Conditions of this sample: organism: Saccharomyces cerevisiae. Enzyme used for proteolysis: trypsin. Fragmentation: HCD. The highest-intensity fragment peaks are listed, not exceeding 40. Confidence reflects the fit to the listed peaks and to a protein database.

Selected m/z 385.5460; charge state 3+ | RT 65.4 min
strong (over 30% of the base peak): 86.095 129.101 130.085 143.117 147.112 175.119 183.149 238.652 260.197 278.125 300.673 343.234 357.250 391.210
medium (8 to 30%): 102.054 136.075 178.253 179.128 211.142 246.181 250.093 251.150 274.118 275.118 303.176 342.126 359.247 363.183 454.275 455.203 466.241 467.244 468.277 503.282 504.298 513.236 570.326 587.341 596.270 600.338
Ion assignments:
147.11  y1
260.20  y2
357.25  y3
179.13  y3²⁺
587.34  y5
504.30  y9²⁺
342.13  b3
455.20  b4
129.10  y1-H2O
130.09  y1-NH3
468.28  y4-H2O
278.13  b3-CH4SO
391.21  b4-CH4SO
86.10  imm. L/I
102.05  imm. E
Sequences that fit:
1. M(+15.99)GHLLTEPLK [0.99]
Theoretical neutral mass: 1153.6165 Da
Precursor mass error: -0.3 ppm
Share of listed intensity explained: 51%
Bond coverage: 7 of 9
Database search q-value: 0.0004
Residues the ladder does not order: G2-H3, T6-E7